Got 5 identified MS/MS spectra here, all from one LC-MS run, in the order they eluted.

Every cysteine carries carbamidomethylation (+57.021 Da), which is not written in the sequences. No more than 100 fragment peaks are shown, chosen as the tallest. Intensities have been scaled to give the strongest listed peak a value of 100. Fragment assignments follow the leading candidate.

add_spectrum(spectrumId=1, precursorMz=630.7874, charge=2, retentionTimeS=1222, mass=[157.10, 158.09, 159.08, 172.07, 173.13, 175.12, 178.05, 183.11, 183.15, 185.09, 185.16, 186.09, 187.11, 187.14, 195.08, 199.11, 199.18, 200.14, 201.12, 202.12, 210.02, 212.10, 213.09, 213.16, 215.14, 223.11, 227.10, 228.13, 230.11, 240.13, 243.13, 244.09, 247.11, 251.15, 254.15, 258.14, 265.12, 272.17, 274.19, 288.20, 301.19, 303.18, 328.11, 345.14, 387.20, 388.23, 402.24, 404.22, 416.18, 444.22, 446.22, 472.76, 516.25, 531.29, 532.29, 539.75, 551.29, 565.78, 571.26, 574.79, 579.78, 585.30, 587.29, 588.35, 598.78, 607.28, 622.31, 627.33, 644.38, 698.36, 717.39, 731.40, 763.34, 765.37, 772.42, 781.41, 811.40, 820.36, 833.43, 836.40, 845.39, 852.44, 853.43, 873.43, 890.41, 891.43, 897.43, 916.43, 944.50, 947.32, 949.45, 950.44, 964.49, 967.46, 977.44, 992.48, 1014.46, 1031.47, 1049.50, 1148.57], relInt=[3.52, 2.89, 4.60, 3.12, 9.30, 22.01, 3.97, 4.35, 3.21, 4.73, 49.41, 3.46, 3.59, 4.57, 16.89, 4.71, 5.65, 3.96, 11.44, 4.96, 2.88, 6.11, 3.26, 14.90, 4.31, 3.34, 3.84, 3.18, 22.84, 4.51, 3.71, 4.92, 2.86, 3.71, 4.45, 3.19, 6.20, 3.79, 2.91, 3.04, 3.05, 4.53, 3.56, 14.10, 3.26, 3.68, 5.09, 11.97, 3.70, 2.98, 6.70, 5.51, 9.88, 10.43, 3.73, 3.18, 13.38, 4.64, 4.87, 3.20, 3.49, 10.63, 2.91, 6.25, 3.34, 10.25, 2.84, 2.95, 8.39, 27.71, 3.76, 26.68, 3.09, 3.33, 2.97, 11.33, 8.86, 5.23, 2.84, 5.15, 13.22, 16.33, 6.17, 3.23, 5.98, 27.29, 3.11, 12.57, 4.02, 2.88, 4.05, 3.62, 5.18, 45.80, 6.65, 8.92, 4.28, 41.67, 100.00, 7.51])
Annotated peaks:
| m/z | ion |
|---|---|
| 967.46 | y8-CH4SO |
| 1031.47 | y8 |
| 698.36 | y5 |
| 230.11 | b2 |
| 175.12 | y1 |
| 852.44 | y7-CH4SO |
| 345.14 | b3 |
| 551.29 | y4 |
| 845.39 | y6 |
| 916.43 | y7 |
| 404.22 | y3 |
| 212.10 | b2-H2O |
| 202.12 | a2 |
| 571.26 | y9-H2O²⁺ |
| 303.18 | y2 |
| 416.18 | b4 |
| 328.11 | b3-NH3 |
| 387.20 | y3-NH3 |
| 213.09 | b2-NH3 |
| 158.09 | y1-NH3 |
Best hit: TQDAM[+15.9949]FFTQR
Confidence in the match: very strong
Mass error: -0.2 ppm; Neutral mass: 1259.560 Da

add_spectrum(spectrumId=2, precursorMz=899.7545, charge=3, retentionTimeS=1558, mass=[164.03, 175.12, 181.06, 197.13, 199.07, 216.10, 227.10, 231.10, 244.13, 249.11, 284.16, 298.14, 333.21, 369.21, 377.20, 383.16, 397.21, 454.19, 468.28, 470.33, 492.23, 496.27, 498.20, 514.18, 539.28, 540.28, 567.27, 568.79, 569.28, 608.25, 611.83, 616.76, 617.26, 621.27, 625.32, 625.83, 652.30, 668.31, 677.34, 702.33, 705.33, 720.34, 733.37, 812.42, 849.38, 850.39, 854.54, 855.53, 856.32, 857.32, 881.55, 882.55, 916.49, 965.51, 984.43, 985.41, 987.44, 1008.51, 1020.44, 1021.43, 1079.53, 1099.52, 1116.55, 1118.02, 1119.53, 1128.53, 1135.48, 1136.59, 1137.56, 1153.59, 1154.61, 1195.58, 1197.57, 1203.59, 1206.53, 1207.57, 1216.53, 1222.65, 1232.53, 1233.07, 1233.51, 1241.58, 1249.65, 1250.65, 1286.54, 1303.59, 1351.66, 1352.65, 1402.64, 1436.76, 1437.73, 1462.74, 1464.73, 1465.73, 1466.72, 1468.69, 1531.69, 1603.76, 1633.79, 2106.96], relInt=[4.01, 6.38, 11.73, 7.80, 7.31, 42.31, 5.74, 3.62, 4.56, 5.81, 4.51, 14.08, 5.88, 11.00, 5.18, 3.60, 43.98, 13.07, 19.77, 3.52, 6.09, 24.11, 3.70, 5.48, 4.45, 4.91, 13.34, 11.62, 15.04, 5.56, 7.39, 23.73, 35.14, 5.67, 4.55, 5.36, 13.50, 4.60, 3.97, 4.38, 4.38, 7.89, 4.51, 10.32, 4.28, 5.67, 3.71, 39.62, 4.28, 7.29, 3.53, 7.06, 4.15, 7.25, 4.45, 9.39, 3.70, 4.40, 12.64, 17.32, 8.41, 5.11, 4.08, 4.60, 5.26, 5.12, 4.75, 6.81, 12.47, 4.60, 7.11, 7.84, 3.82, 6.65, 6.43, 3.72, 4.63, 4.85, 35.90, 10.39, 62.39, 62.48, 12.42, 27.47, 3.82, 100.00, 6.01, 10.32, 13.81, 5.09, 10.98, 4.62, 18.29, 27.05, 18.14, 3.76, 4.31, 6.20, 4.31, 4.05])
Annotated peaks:
| m/z | ion |
|---|---|
| 1241.58 | y23²⁺ |
| 1233.51 | y11 |
| 216.10 | b2 |
| 617.26 | y11²⁺ |
| 1465.73 | b14+i |
| 1464.73 | b14 |
| 1021.43 | y9 |
| 369.21 | PTLG internal |
| 1233.07 | y23-NH3²⁺ |
| 720.34 | y6 |
| 199.07 | b2-NH3 |
| 492.23 | y4 |
| 1351.66 | b13 |
| 249.11 | y2 |
| 621.27 | y5 |
| 608.25 | y11-H2O²⁺ |
| 514.18 | PDGDE internal |
| 1119.53 | y21-H2O²⁺ |
| 377.20 | y3 |
| 1128.53 | y21²⁺ |
| 702.33 | y6-H2O |
| 849.38 | y7 |
| 231.10 | y2-H2O |
Best hit: SQPEVRPTLGNDGLPDGDEVEDKTE
Confidence in the match: strong
Mass error: +0.1 ppm; Neutral mass: 2696.242 Da

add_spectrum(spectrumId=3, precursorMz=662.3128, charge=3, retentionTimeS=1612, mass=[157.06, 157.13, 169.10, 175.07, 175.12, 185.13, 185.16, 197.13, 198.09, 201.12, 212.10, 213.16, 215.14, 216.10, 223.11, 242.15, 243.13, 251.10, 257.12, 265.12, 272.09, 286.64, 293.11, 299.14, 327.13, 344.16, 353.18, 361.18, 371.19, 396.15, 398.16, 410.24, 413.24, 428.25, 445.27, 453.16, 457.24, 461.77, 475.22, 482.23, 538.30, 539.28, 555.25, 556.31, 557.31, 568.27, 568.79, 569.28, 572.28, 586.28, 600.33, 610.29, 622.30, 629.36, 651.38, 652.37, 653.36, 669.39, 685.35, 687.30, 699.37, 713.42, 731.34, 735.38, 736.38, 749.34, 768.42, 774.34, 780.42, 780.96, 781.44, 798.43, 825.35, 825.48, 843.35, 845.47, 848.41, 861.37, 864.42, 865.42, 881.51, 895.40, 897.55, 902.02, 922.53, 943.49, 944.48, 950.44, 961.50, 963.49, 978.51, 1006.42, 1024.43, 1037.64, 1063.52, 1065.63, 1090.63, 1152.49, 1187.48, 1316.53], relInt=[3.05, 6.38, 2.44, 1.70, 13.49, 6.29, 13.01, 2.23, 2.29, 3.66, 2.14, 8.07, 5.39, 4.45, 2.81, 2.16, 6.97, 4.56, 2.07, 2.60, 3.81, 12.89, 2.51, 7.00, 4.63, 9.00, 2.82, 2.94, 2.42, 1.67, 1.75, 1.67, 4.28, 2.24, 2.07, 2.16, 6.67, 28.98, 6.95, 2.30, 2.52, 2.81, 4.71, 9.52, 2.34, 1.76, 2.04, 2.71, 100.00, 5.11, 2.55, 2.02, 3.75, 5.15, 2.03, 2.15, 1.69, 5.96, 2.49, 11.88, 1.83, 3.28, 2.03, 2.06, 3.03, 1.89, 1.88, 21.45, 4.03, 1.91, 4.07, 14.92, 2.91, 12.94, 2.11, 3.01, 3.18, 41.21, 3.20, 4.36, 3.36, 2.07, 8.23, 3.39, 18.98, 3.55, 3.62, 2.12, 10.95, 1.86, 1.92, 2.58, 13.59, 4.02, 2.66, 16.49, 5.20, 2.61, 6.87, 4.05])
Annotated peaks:
| m/z | ion |
|---|---|
| 572.28 | y5 |
| 861.37 | y8 |
| 774.34 | y7 |
| 798.43 | b7 |
| 1024.43 | y9 |
| 175.12 | y1 |
| 185.16 | a2 |
| 286.64 | y5²⁺ |
| 687.30 | y6 |
| 961.50 | b8 |
| 556.31 | b5 |
| 344.16 | y6²⁺ |
| 213.16 | b2 |
| 243.13 | IE internal |
| 475.22 | y4 |
| 1187.48 | y10 |
| 457.24 | LSQQ internal |
| 669.39 | b6 |
| 215.14 | IE-CO internal |
| 555.25 | y5-NH3 |
| 327.13 | DPN internal |
| 251.10 | YS internal |
| 216.10 | SQ internal |
| 1316.53 | y11 |
| 780.42 | b7-H2O |
| 201.12 | LS internal |
| 944.48 | b8-H2O+i |
| 943.49 | b8-H2O |
| 157.06 | SS-H2O internal |
| 361.18 | y3 |
| 353.18 | QIE-H2O internal |
| 223.11 | YS-CO internal |
| 539.28 | b5-NH3 |
| 265.12 | EY-CO internal |
| 1006.42 | y9-H2O |
| 538.30 | b5-H2O |
| 293.11 | EY internal |
| 371.19 | QIE internal |
| 198.09 | SQ-H2O internal |
| 428.25 | b4 |
| 453.16 | YSSD internal |
| 242.15 | QI internal |
| 652.37 | b6-NH3 |
| 212.10 | PN internal |
| 843.35 | y8-H2O |
| 257.12 | QQ internal |
| 651.38 | b6-H2O |
| 398.16 | DPNA internal |
| 175.07 | SS internal |
| 410.24 | b4-H2O |
Best hit: VLSQQIEYYSSDPNADR
Confidence in the match: very strong
Mass error: -0.4 ppm; Neutral mass: 1983.917 Da

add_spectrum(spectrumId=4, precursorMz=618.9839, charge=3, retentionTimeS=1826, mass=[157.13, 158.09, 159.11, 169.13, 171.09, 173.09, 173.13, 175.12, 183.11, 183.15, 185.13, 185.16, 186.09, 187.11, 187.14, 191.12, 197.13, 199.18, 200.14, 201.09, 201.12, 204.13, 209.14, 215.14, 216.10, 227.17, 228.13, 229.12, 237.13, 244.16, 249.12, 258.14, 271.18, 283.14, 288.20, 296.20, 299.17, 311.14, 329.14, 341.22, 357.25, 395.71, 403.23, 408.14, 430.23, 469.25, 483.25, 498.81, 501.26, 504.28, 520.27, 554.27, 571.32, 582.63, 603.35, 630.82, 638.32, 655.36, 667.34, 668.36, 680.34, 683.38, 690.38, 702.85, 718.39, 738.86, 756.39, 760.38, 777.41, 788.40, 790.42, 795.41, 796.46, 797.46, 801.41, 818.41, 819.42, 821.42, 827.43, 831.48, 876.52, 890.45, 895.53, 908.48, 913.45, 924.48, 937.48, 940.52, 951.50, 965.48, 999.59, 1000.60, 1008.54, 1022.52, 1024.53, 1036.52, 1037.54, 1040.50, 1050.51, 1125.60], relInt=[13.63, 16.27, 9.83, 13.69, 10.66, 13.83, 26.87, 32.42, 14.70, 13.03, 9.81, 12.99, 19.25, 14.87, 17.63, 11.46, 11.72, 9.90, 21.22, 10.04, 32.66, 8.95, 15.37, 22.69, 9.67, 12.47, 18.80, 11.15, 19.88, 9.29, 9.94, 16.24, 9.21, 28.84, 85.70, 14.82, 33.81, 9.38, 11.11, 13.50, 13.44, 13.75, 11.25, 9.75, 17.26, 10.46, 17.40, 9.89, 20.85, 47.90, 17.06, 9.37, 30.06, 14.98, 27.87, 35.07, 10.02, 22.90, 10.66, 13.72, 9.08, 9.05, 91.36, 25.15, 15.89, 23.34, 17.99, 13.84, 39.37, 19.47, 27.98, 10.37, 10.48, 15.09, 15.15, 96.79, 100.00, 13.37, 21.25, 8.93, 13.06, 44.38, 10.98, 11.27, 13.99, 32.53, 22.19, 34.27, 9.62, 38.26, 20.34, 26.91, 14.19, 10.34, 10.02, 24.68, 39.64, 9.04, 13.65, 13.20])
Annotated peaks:
| m/z | ion |
|---|---|
| 819.42 | y7 |
| 818.41 | b8 |
| 690.38 | y6 |
| 288.20 | y2 |
| 504.28 | y4 |
| 890.45 | y8 |
| 965.48 | b9 |
| 175.12 | y1 |
| 790.42 | a8 |
| 603.35 | y5 |
| 1036.52 | b10 |
| 655.36 | b7 |
| 483.25 | b9²⁺ |
| 158.09 | y1-NH3 |
| 801.41 | y7-H2O |
| 403.23 | y3 |
| 667.34 | b13-H2O²⁺ |
| 638.32 | b7-NH3 |
| 271.18 | y2-NH3 |
Best hit: STRPVGGYFAESVTDLR
Confidence in the match: very strong
Mass error: +1.5 ppm; Neutral mass: 1853.930 Da

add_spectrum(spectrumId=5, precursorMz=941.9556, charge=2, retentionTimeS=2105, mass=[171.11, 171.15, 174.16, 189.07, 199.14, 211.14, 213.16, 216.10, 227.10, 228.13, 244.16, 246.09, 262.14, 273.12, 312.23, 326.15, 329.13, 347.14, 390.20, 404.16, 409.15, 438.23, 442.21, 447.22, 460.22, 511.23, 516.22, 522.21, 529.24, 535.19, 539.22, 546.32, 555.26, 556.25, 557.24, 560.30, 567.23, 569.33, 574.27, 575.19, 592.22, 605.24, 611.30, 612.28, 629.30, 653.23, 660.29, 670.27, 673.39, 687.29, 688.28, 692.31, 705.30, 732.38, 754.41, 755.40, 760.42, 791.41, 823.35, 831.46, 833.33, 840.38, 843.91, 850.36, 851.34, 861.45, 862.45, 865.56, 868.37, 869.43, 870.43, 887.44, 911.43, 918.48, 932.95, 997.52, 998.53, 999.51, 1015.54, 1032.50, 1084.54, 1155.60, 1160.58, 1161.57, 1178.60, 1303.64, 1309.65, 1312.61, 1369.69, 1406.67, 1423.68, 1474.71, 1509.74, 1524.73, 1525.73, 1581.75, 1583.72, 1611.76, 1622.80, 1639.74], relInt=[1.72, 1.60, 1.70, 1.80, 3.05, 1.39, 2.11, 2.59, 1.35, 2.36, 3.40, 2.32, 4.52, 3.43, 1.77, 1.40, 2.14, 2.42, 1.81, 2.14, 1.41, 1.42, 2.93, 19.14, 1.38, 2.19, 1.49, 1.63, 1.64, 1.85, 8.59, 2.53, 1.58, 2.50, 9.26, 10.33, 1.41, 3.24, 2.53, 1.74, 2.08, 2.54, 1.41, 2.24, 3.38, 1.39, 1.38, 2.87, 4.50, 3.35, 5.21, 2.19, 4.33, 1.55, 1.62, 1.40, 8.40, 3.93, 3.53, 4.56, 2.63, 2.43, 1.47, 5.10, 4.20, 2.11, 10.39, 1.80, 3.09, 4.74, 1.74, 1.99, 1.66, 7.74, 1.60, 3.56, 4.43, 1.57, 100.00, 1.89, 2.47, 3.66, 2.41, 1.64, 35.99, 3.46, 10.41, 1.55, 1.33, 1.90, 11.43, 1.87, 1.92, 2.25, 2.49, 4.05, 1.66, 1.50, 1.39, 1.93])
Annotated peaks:
| m/z | ion |
|---|---|
| 1015.54 | y10 |
| 1178.60 | y11 |
| 447.22 | y4 |
| 1423.68 | y13 |
| 1309.65 | y12 |
| 560.30 | y5 |
| 557.24 | b6-NH3 |
| 760.42 | y7 |
| 918.48 | y9 |
| 688.28 | b7-NH3 |
| 850.36 | b8-H2O |
| 831.46 | y8 |
| 262.14 | y2 |
| 673.39 | y6 |
| 998.53 | y10-H2O+i |
| 705.30 | b7 |
| 851.34 | b8-NH3 |
| 1581.75 | y15 |
| 997.52 | y10-H2O |
| 273.12 | GTN internal |
| 687.29 | b7-H2O |
| 569.33 | PSASLL internal |
| 868.37 | b8 |
| 442.21 | b5-H2O |
| 216.10 | TN internal |
| 574.27 | b6 |
| 556.25 | b6-H2O |
| 1525.73 | y14+i |
| 347.14 | TNM internal |
| 1160.58 | y11-H2O |
| 246.09 | NM internal |
| 1524.73 | y14 |
| 404.16 | MGTN internal |
| 329.13 | TNM-H2O internal |
| 1406.67 | y13-NH3 |
| 390.20 | y3 |
| 189.07 | GM internal |
| 171.11 | b2 |
| 1161.57 | y11-NH3 |
| 932.95 | precursor-H2O²⁺ |
| 409.15 | NMY internal |
| 460.22 | b5 |
Best hit: LGMGTNMYPSASLLGQDK
Confidence in the match: very strong
Mass error: +0.1 ppm; Neutral mass: 1881.897 Da

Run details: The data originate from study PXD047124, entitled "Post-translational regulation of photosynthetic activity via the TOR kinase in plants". Biological source: Nicotiana benthamiana. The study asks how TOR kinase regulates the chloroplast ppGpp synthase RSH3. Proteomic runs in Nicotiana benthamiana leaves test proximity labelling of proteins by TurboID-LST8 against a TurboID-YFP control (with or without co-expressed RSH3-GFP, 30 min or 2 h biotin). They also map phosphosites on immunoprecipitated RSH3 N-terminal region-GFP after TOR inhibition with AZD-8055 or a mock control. Recorded for this sample: material: leaf; treatment: biotin labelling; extract: streptavidin enrichment of biotinylated proteins. Digestion: trypsin. The peptide ions were fragmented by HCD; the mass spectrometer was Q Exactive.